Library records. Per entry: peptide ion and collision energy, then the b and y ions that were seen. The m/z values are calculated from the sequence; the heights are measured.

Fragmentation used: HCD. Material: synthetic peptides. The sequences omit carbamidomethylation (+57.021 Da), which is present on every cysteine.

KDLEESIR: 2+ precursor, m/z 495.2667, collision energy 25
175.119[8] "y1"
244.129[11] "b2"
288.203[2] "y2"
357.213[5] "b3"
373.706[1] "y6++"
375.235[8] "y3"
486.256[26] "b4"
504.278[18] "y4"
615.298[4] "b5"
633.320[22] "y5"
702.330[1] "b6"
746.404[46] "y6"
815.415[4] "b7"
861.431[100] "y7"

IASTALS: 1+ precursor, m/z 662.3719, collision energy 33
185.128[19] "b2"
219.134[32] "y2"
272.160[74] "b3"
373.208[51] "b4"
444.245[100] "b5"
557.329[13] "b6"

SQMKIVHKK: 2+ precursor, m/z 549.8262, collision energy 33
147.113[33] "y1"
216.098[100] "b2"
275.208[28] "y2"
347.138[8] "b3"
412.267[37] "y3"
442.281[12] "y7++"
476.773[35] "b8++"
506.310[9] "y8++"
511.335[23] "y4"
588.317[16] "b5"
624.419[34] "y5"
687.386[13] "b6"
752.514[31] "y6"
824.445[27] "b7"
883.555[63] "y7"
952.540[12] "b8"

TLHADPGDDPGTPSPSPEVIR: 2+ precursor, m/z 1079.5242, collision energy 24
175.119[8] "y1"
352.198[25] "b3"
387.271[3] "y3"
423.235[16] "b4"
538.262[100] "b5"
613.367[7] "y5"
635.315[3] "b6"
797.452[8] "y7"
807.363[24] "b8"
810.897[6] "y16++"
922.390[72] "b9"
972.458[58] "y19++"
981.536[27] "y9"
1076.464[2] "b11"
1082.584[3] "y10"
1177.512[13] "b12"
1236.658[89] "y12"
1351.685[20] "y13"
1361.597[3] "b14"
1466.712[2] "y14"
1545.682[2] "b16"
1620.786[78] "y16"
1735.813[13] "y17"
1806.850[7] "y18"
1983.929[3] "b20"

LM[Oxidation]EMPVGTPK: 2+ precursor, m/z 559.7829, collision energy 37
147.113[18] "y1"
244.166[96] "y2"
261.127[49] "b2"
299.682[5] "y6++"
345.213[11] "y3"
390.169[53] "b3"
402.235[18] "y4"
501.303[5] "y5"
521.210[4] "b4"
598.356[100] "y6"
729.396[28] "y7"
858.439[42] "y8"
1005.474[7] "y9"

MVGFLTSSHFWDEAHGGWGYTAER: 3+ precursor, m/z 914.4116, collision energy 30
175.119[16] "y1"
231.116[49] "b2"
288.138[44] "b3"
304.162[8] "y2"
375.199[5] "y3"
435.206[16] "b4"
567.260[37] "y10++"
602.778[8] "y11++"
667.300[18] "y12++"
696.331[24] "y6"
724.813[6] "y13++"
817.853[9] "y14++"
873.391[6] "b15++"
882.410[9] "y7"
891.387[31] "y15++"
939.432[26] "y8"
959.916[37] "y16++"
996.453[100] "y9"
1003.432[21] "y17++"
1046.948[40] "y18++"
1097.472[88] "y19++"
1133.512[34] "y10"
1154.014[54] "y20++"
1204.549[20] "y11"
1256.059[64] "y22++"
1448.619[16] "y13"
1634.698[23] "y14"

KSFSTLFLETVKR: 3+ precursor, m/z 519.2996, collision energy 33
175.119[44] "y1"
216.134[5] "b2"
252.169[15] "y4++"
303.214[14] "y2"
316.690[10] "y5++"
363.203[2] "b3"
373.232[21] "y6++"
402.282[15] "y3"
406.221[2] "b7++"
446.766[20] "y7++"
450.235[3] "b4"
503.330[72] "y4"
527.284[1] "b9++"
551.282[16] "b5"
553.832[7] "y9++"
597.348[14] "y10++"
632.373[100] "y5"
664.366[45] "b6"
670.882[10] "y11++"
714.398[32] "y12++"
745.457[58] "y6"
811.435[31] "b7"
892.525[32] "y7"
924.519[5] "b8"
1005.609[6] "y8"
1053.562[1] "b9"
1106.657[3] "y9"
1193.689[4] "y10"